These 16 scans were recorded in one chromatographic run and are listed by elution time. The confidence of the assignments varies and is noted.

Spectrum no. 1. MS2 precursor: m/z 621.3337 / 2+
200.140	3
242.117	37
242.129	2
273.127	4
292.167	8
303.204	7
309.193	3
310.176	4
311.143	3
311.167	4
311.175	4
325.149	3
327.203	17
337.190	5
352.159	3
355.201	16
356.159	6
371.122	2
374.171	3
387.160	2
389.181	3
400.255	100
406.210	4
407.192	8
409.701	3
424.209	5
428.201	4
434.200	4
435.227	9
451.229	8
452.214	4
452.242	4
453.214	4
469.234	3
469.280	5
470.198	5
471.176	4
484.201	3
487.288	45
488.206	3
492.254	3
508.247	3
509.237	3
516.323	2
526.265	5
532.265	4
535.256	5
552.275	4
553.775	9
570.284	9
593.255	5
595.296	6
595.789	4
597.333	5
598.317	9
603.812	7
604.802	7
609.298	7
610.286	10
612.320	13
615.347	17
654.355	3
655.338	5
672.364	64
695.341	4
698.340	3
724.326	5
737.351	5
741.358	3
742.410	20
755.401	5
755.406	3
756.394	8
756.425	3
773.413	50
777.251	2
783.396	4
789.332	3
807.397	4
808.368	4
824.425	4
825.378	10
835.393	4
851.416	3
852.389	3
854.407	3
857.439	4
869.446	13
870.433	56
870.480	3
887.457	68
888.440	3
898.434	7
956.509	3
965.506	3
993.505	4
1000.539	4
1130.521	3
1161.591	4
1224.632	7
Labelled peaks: 242.12 (b2), 303.20 (y3), 327.20 (a3), 337.19 (b3-H2O), 355.20 (b3), 400.26 (y4), 435.23 (y9-H2O++), 451.23 (b4-H2O), 452.21 (b4-NH3), 469.23 (b4), 469.28 (y5-H2O), 487.29 (y5), 492.25 (y10-NH3++), 552.28 (b5-H2O), 570.28 (b5), 597.33 (y6-H2O), 598.32 (y6-NH3), 609.30 (b6-H2O), 610.29 (b6-NH3), 612.32 (prec-H2O++), 615.35 (y6), 654.36 (y7-H2O), 655.34 (y7-NH3), 672.36 (y7), 737.35 (b7-H2O), 755.41 (y8-H2O), 756.39 (y8-NH3), 773.41 (y8), 825.38 (b8-NH3), 869.45 (y9-H2O), 870.43 (y9-NH3), 887.46 (y9), 1000.54 (y10)
Putative IDs:
#1 [+27.9949]-VNLNTGQSPGVK: 0.85
Calculated monoisotopic mass: 1240.6412 Da
Share of listed intensity explained: 68%
Backbone bonds with an ion: 8 of 11
Residues whose order the peaks leave open: V1-N2, G10-K12

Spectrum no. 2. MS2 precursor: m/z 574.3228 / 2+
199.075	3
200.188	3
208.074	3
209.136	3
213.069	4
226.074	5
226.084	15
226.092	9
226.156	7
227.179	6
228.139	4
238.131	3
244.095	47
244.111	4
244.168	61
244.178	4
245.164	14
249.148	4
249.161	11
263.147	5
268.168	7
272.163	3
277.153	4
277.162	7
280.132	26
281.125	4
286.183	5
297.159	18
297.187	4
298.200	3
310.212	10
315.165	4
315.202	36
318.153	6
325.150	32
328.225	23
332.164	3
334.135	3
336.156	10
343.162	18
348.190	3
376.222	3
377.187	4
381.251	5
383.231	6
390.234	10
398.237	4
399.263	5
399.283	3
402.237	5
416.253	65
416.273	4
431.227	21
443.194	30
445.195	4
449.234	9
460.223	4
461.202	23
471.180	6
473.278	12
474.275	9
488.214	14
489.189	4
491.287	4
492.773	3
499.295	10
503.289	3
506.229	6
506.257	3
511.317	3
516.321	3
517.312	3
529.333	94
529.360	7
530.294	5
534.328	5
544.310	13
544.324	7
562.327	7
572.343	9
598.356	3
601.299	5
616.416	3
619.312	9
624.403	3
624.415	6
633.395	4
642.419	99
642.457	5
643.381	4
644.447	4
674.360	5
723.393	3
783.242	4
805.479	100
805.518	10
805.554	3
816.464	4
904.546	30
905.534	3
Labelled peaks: 226.08 (b2-H2O), 226.16 (y2-H2O), 244.10 (b2), 244.17 (y2), 249.16 (internal-YL-CO), 277.15 (internal-YL), 310.21 (internal-LIT-H2O), 315.17 (a3), 315.20 (y3), 325.15 (b3-H2O), 328.23 (internal-LIT), 343.16 (b3), 376.22 (internal-VYL), 383.23 (internal-ITAP), 398.24 (y4-H2O), 399.26 (internal-LITA), 416.25 (y4), 488.21 (b4-H2O), 489.19 (b4-NH3), 491.29 (internal-YLIT), 506.23 (b4), 511.32 (y5-H2O), 529.33 (y5), 601.30 (b5-H2O), 619.31 (b5), 624.40 (y6-H2O), 642.42 (y6), 805.48 (y7), 904.55 (y8)
Putative IDs:
#1 ENVYLITAPK: 0.99
Calculated monoisotopic mass: 1146.6285 Da
Share of listed intensity explained: 61%
Backbone bonds with an ion: 7 of 9
Residues whose order the peaks leave open: E1-N2, P9-K10

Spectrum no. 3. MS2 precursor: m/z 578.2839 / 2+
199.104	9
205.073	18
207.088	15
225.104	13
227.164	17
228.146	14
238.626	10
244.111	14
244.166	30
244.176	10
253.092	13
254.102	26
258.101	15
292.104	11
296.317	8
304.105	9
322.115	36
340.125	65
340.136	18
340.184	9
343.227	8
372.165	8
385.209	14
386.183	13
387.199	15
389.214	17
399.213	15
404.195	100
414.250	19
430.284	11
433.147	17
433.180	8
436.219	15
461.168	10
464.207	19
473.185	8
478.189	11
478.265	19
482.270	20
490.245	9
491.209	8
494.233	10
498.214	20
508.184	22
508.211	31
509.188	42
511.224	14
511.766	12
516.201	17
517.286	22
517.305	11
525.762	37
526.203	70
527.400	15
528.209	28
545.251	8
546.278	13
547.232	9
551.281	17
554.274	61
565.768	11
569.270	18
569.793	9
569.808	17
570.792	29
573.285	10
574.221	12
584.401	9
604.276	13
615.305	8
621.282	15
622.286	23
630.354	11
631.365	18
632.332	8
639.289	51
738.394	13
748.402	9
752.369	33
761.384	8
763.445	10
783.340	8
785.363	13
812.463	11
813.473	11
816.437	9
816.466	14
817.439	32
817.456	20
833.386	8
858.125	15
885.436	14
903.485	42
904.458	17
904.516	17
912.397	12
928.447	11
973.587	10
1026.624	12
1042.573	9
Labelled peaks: 244.17 (y2), 253.09 (b2), 322.12 (b3-H2O), 340.13 (b3), 386.18 (y3-H2O), 387.20 (internal-SWL), 404.20 (y3), 508.18 (b4-H2O), 511.77 (y8-H2O++), 517.29 (y4), 526.20 (b4), 569.27 (prec-H2O++), 573.29 (internal-WLLC[+57.0215]), 621.28 (b5-H2O), 630.35 (y5), 639.29 (b5), 752.37 (b6), 816.44 (y6), 903.49 (y7), 912.40 (b7)
Putative IDs:
#1 [+27.9949]-SHSWLLC[+57.0215]PK: 0.80
#2 S[+27.9949]HSWLLC[+57.0215]PK: 0.05
Same sequence; the site is what is uncertain.

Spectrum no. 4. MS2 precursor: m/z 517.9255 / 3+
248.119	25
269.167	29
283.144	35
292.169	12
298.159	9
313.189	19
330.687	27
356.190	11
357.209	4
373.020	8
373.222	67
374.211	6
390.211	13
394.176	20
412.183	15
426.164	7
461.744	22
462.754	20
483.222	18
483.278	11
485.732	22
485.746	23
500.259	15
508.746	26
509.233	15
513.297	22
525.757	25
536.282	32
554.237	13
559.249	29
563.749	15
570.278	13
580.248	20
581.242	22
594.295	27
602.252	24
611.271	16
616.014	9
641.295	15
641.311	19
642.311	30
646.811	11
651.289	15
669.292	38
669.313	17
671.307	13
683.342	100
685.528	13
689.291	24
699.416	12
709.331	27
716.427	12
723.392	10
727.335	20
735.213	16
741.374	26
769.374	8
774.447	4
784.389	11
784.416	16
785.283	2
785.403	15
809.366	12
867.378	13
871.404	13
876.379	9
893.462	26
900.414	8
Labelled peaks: 356.19 (y3-NH3), 373.22 (y3), 394.18 (b4-H2O), 412.18 (b4), 483.22 (b5), 508.75 (b9++), 536.28 (y4), 651.29 (b6-H2O), 669.29 (b6), 683.34 (y5), 784.39 (y6)
Putative IDs:
#1 AD[-18.0106]KDAWVTFYPTR: 0.45
#2 ADKD[-18.0106]AWVTFYPTR: 0.45
Same sequence; the site is what is uncertain.

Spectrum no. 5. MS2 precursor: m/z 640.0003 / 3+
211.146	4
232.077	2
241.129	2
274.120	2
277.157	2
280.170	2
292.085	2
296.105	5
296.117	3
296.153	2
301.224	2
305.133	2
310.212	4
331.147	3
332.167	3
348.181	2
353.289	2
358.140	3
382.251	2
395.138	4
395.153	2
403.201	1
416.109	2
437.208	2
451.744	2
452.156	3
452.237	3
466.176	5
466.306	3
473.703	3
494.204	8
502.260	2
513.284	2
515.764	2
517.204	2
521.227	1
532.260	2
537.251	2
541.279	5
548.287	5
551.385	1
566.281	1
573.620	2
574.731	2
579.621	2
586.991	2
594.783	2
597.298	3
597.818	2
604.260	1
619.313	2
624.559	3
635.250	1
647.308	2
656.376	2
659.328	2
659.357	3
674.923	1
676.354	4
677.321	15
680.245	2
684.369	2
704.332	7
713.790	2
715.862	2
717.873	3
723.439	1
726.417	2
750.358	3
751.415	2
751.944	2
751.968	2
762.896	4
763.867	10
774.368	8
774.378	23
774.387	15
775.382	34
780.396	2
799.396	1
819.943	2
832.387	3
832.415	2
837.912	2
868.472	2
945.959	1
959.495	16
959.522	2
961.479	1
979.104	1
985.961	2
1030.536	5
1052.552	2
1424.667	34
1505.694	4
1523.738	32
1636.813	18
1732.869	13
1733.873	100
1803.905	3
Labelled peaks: 211.15 (internal-PI), 232.08 (internal-AC[+57.0215]), 310.21 (internal-PIV), 331.15 (internal-VAC[+57.0215]), 395.14 (internal-AC[+57.0215]Y), 451.74 (y7++), 466.18 (internal-AC[+57.0215]YA), 515.76 (y9++), 541.28 (internal-PIVAC[+57.0215]), 597.30 (y10++), 677.32 (y5), 774.37 (y6), 799.40 (b15-NH3++), 959.50 (b9), 1030.54 (y9), 1424.67 (y12), 1505.69 (y13-H2O), 1523.74 (y13), 1636.81 (y14), 1733.87 (y15)
Putative IDs:
#1 LAPIVAC[+57.0215]YAGKPEMLEK[+27.9949]: 0.55

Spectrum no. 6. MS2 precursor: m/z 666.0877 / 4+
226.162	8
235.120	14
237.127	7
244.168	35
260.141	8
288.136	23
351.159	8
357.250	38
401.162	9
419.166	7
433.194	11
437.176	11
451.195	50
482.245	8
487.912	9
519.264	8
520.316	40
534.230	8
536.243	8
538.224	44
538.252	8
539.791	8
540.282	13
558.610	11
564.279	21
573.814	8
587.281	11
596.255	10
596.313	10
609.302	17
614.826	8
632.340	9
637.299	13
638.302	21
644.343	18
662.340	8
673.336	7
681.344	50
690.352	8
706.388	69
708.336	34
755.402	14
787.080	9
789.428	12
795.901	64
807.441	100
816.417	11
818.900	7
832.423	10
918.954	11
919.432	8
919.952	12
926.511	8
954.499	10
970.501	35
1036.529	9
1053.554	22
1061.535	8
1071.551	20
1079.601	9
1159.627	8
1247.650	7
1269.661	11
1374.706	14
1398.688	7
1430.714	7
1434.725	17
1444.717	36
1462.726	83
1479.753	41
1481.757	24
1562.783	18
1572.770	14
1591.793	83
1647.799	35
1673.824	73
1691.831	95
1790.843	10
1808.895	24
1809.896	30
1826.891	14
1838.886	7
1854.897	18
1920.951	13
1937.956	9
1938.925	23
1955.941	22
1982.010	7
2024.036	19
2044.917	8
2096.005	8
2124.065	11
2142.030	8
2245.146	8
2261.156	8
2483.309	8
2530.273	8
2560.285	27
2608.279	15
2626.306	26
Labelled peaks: 244.17 (y2), 260.14 (internal-TW-CO), 288.14 (internal-TW), 357.25 (y3), 401.16 (b4), 520.32 (y4), 681.34 (b13++), 706.39 (y5), 789.43 (y6-H2O), 795.90 (b15++), 807.44 (y6), 918.95 (b17-H2O++), 919.43 (b17-NH3++), 970.50 (y7), 1053.55 (y8-H2O), 1061.54 (b10-NH3), 1071.55 (y8), 1434.73 (a14), 1444.72 (b14-H2O), 1462.73 (b14), 1572.77 (b15-H2O), 1673.82 (b16-H2O), 1691.83 (b16), 1826.89 (a17), 1854.90 (b17), 1937.96 (b18-H2O), 1938.93 (b18-NH3), 1955.94 (b18), 2142.03 (b19), 2261.16 (y19), 2560.29 (y22)
Putative IDs:
#1 TDSPQ[-17.0265]VPLTRPGETQTYTWYLPK: 0.60

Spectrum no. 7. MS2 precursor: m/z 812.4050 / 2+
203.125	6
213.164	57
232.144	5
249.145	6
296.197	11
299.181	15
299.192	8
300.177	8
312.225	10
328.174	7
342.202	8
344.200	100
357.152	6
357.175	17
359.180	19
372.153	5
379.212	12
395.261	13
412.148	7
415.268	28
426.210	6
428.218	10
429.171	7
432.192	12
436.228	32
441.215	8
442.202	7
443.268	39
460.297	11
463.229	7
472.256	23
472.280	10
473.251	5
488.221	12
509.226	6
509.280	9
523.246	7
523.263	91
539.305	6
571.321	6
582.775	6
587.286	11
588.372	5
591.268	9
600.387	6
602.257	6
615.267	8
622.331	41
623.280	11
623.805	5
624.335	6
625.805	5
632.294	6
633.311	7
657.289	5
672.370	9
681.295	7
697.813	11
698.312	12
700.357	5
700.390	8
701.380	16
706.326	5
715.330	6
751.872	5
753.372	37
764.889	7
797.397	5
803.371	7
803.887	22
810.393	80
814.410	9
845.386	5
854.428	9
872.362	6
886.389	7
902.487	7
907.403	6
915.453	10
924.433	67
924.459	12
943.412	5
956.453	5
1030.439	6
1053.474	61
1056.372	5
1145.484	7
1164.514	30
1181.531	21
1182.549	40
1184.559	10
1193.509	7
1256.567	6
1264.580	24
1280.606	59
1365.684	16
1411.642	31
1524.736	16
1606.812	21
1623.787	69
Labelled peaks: 213.16 (b2), 232.14 (y2), 344.20 (b3), 372.15 (internal-QQD), 379.21 (y3), 436.23 (y4), 472.26 (b4), 523.26 (y5), 622.33 (y6), 698.31 (b6-NH3), 715.33 (b6)
Putative IDs:
#1 VLMQQDDGLVSGFGR via the M+2 peak: 0.98
Calculated monoisotopic mass: 1620.7930 Da
Share of listed intensity explained: 24%
Backbone bonds with an ion: 9 of 14
Residues whose order the peaks leave open: V1-L2, Q5-D6, D7-L9, G14-R15

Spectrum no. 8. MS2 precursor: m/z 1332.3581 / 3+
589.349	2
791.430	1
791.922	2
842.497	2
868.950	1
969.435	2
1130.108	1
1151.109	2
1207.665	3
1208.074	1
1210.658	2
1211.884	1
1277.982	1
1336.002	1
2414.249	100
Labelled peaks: 791.43 (y15++), 791.92 (b13++), 1151.11 (b21++), 2414.25 (b22)
Putative IDs:
#1 [+27.9949]-QLEDIHVVILHKEEGAGLGFSIAGGIDLENKATTVHR: 0.20
#2 RNFAKPSSSAPPPTNALQSPLNFLAEQALALGQSSQEK: 0.05
More than one sequence is compatible with the scan.

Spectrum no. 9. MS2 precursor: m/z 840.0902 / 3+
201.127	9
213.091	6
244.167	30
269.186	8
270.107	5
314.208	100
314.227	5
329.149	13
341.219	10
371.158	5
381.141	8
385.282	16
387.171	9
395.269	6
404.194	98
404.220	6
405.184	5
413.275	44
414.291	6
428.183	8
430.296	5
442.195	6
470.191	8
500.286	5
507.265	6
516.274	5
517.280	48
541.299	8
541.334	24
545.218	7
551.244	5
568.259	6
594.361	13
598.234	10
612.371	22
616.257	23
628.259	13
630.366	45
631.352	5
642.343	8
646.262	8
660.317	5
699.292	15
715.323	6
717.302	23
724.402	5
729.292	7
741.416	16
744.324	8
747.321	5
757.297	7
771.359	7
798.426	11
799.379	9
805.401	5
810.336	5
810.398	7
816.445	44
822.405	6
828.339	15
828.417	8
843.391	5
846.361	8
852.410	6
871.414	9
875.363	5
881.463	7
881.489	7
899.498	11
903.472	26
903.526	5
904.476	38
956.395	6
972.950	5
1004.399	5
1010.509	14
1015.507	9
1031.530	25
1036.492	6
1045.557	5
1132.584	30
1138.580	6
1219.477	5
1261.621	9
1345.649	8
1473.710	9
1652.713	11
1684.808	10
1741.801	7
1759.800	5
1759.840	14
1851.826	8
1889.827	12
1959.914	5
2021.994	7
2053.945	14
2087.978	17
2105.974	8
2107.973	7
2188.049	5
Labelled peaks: nothing assigned
Putative IDs: unassigned

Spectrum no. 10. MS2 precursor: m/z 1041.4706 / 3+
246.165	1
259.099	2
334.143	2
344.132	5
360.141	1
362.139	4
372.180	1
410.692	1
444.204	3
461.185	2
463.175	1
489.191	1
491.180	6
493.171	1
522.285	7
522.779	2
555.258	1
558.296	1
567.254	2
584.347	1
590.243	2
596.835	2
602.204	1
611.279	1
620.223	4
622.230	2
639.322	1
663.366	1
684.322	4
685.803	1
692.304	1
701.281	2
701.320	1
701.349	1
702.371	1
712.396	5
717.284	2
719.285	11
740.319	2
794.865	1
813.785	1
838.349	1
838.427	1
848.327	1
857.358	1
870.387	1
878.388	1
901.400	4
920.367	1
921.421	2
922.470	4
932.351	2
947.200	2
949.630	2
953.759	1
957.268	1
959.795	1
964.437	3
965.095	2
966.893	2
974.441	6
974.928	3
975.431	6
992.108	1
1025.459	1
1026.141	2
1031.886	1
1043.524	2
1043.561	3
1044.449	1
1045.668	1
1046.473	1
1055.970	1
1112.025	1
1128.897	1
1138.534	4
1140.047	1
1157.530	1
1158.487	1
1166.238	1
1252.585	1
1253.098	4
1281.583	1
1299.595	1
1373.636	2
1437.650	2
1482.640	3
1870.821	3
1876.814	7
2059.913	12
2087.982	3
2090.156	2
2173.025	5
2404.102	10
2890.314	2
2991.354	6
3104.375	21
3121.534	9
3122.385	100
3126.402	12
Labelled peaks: 334.14 (a3), 344.13 (b3-H2O), 360.14 (internal-TEE), 362.14 (b3), 491.18 (b4), 602.20 (b5-H2O), 620.22 (b5), 684.32 (y11++), 701.28 (b6-H2O), 719.29 (b6), 848.33 (b7), 878.39 (b16++), 901.40 (y15-H2O++), 922.47 (y7), 974.44 (y17++), 1044.45 (b19++), 1157.53 (b10-H2O), 1252.59 (y10), 1870.82 (b17), 1876.81 (y16), 2404.10 (y21), 2890.31 (y25), 2991.35 (y26), 3122.39 (prec)
Putative IDs:
#1 MTEEEVETLLAGHEDAN[+0.9840]GC[+57.0215]INYEELVR: 0.95
Calculated monoisotopic mass: 3121.3856 Da
Share of listed intensity explained: 50%
Backbone bonds with an ion: 13 of 26
Residues whose order the peaks leave open: T8-L10, G12-A16, G18-C19, N21-R27

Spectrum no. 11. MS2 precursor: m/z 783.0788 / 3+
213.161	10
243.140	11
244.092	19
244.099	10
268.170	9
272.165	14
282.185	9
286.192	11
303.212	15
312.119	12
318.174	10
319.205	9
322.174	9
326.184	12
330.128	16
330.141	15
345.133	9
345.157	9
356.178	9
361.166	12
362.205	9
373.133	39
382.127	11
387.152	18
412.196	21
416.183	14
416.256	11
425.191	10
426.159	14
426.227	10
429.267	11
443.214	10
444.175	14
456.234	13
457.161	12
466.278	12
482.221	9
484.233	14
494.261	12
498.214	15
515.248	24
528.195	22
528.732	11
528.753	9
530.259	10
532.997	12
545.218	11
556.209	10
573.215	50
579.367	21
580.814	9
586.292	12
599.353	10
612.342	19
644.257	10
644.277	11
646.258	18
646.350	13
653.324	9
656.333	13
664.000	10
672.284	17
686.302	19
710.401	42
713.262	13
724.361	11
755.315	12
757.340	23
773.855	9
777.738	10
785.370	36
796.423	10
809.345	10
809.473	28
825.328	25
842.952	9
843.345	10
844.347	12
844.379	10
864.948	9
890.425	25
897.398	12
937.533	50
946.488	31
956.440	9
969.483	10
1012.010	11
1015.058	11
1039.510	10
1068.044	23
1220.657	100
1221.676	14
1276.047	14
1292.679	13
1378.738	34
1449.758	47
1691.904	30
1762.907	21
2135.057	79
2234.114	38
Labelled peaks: nothing assigned
Putative IDs: no reliable match

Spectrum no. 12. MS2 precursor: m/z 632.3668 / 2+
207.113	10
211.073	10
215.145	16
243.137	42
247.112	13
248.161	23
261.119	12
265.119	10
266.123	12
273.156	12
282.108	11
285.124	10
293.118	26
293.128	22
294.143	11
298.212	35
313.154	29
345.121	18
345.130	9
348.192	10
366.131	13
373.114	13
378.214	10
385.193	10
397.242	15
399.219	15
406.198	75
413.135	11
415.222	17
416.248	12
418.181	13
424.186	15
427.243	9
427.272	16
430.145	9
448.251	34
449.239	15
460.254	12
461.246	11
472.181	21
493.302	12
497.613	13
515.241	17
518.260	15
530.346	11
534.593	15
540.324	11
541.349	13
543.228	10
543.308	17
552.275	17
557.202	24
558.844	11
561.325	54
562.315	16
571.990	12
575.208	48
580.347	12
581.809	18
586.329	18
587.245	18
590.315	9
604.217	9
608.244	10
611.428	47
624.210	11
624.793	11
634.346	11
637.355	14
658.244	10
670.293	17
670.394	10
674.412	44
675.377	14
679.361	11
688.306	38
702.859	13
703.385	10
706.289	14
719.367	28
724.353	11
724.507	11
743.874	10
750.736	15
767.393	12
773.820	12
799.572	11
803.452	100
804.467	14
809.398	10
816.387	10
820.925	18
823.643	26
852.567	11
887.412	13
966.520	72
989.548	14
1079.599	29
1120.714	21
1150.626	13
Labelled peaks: 248.16 (y2), 298.21 (b3), 348.19 (internal-ALY), 406.20 (internal-LYE), 415.22 (internal-LEAT), 543.31 (y5-H2O), 561.33 (y5), 590.32 (b5), 674.41 (y6), 803.45 (y7), 966.52 (y8), 1079.60 (y9), 1150.63 (y10)
Putative IDs:
#1 LALYEILEATK: 0.99
Calculated monoisotopic mass: 1262.7122 Da
Share of listed intensity explained: 27%
Backbone bonds with an ion: 7 of 10
Residues whose order the peaks leave open: L7-A9, T10-K11

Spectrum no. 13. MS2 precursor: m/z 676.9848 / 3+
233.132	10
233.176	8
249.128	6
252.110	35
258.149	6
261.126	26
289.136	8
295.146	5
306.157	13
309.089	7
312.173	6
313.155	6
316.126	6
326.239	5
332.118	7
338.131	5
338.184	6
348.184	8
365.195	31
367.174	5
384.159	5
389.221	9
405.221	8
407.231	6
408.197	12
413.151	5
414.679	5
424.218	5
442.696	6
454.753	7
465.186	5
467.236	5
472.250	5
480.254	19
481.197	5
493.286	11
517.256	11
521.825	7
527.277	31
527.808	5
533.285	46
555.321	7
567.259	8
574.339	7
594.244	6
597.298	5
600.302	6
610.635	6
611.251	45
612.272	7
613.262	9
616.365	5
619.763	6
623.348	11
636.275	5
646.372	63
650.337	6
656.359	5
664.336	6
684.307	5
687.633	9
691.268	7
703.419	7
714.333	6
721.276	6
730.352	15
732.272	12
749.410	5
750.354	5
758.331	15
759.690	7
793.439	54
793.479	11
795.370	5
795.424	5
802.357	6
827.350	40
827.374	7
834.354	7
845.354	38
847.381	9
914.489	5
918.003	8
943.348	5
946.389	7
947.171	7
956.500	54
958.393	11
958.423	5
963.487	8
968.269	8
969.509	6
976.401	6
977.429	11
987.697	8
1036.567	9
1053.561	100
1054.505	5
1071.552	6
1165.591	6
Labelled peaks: 252.11 (b2), 289.14 (y2-NH3), 306.16 (y2), 365.20 (b3), 389.22 (internal-FIQ), 405.22 (y3), 414.68 (b7-NH3++), 527.28 (y8++), 533.29 (y4), 594.24 (b5-NH3), 611.25 (b5), 646.37 (y5), 758.33 (b6), 793.44 (y6), 827.35 (b7-H2O), 845.35 (b7), 956.50 (y7), 958.39 (b8-H2O), 976.40 (b8), 1053.56 (y8)
Putative IDs:
#1 HNLMDFSMPYFIQVMR: 0.50
#2 HNIMDFSMPYFIQVMR: 0.50
These differ only by I and L, which have the same mass.

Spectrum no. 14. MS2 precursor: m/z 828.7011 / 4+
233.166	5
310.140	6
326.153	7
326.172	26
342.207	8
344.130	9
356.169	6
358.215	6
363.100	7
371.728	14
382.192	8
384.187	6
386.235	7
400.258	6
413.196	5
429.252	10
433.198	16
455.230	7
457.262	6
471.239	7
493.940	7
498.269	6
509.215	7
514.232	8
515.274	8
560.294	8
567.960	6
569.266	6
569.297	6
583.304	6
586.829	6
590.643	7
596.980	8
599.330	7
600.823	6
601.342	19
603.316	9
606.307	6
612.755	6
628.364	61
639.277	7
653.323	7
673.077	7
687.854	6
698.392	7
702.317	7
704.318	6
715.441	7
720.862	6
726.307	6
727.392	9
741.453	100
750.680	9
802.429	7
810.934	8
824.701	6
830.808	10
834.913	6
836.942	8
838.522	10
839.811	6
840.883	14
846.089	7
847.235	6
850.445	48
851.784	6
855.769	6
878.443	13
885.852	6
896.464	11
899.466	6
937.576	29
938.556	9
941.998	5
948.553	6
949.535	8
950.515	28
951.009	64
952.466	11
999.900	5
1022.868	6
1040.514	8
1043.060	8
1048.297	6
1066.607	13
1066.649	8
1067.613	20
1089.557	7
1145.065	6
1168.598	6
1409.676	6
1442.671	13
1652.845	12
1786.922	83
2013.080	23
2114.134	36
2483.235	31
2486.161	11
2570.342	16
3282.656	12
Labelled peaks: 326.17 (internal-PVE), 382.19 (internal-LHM), 515.27 (b5), 599.33 (b11++), 601.34 (y5), 628.36 (b6), 639.28 (internal-PC[+57.0215]LHM), 741.45 (b7), 850.45 (y14++), 937.58 (b9), 942.00 (y16-NH3++), 948.55 (y8), 950.52 (y16++), 951.01 (y16++ isotope), 1066.61 (b10), 1067.61 (b10 isotope), 1786.92 (y15), 2013.08 (y17), 2114.13 (y18), 2570.34 (y22)
Putative IDs:
#1 KGELSIIPVEMTLLSPC[+57.0215]LHMLPHLHFGLK via the M+1 peak: 0.90
Calculated monoisotopic mass: 3309.7804 Da
Share of listed intensity explained: 49%
Backbone bonds with an ion: 12 of 28
Residues whose order the peaks leave open: K1-S5, P8-V9, P16-L21, P22-L24, H25-K29

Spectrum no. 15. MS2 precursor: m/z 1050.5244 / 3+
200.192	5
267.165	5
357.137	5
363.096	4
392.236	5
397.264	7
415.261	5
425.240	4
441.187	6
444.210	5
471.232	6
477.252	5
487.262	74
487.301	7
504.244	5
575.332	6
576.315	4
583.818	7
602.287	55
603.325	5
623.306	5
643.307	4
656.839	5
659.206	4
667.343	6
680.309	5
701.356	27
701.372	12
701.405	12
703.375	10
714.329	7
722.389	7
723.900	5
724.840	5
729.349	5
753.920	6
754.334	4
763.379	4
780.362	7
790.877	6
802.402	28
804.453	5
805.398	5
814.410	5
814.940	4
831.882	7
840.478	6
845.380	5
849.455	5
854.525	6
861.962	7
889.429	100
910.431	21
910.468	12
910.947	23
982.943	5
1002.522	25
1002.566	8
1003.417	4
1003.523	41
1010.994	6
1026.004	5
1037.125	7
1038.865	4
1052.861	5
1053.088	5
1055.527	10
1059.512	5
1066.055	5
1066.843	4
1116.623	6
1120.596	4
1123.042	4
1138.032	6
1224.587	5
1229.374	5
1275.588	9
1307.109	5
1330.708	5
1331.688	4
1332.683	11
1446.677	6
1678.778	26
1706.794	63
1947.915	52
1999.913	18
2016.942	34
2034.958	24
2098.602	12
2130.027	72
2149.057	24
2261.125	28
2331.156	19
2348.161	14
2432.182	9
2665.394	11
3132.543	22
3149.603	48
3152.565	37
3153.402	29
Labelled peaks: 487.26 (y4), 504.24 (internal-ENFI), 602.29 (y5), 623.31 (b10++), 656.84 (y12-H2O++), 701.36 (y6), 703.38 (b6), 714.33 (b12-H2O++), 722.39 (y13++), 780.36 (b13++), 802.40 (y7), 845.38 (b14-NH3++), 889.43 (y8), 910.43 (b15++), 1002.52 (y9), 1026.00 (y18-NH3++), 1330.71 (y12), 1706.79 (b14), 1947.92 (b16), 2016.94 (b17-H2O), 2034.96 (b17), 2130.03 (b18-H2O), 2261.13 (b19), 2331.16 (b20-NH3), 2348.16 (b20), 2432.18 (b21-NH3)
Putative IDs:
#1 VTVFQQNQHYAENFIQSIISTVDP[+15.9949]AQR: 0.70

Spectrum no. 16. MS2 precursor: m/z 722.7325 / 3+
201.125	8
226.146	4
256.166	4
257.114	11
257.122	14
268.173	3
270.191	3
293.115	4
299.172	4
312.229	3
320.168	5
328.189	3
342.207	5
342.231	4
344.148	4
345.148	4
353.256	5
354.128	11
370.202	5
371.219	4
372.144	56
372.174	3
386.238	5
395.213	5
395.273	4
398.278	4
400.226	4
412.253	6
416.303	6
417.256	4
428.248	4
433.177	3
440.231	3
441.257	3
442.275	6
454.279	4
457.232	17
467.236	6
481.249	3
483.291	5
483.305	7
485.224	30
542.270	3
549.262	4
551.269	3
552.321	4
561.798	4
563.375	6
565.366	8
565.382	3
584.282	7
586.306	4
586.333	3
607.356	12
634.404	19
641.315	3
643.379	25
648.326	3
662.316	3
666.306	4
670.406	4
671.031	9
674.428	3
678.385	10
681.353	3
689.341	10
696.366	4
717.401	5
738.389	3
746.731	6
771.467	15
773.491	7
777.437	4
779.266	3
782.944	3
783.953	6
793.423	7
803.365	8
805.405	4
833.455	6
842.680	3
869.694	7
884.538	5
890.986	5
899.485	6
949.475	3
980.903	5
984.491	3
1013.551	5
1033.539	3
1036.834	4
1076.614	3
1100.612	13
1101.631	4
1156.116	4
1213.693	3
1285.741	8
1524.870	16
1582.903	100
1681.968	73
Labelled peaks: 201.13 (internal-LS), 256.17 (internal-LAA), 257.11 (b2), 270.19 (y2-H2O), 299.17 (internal-GGLA), 328.19 (internal-DLV), 344.15 (a3), 354.13 (b3-H2O), 372.14 (b3), 386.24 (y6++), 416.30 (y3), 457.23 (a4), 485.22 (b4), 563.38 (y4), 584.28 (b5), 607.36 (y10++), 634.40 (y5), 641.32 (b6), 678.39 (y12++), 771.47 (y6), 782.94 (y15-H2O++), 793.42 (b8-H2O), 884.54 (y7), 1100.61 (y9), 1213.69 (y10), 1582.90 (y15), 1681.97 (y16)
Putative IDs:
#1 [+27.9949]-IDDLVGGLAALSELHAFKLR: 0.85
Calculated monoisotopic mass: 2165.1845 Da
Share of listed intensity explained: 54%
Backbone bonds with an ion: 13 of 19
Residues whose order the peaks leave open: I1-D2, G7-L8, S12-E13, K18-R20

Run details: The study characterises the host–parasite interface between Ligula intestinalis plerocercoids and their fish host, the common bream. Proteomes of tegumental washes from the parasite surface and of body cavity washes from infected and uninfected bream were compared, with each sample run in duplicate. The sample: extract: PBS wash with protease inhibitors. Protease for the digest: trypsin. Which instrument? timsTOF Pro.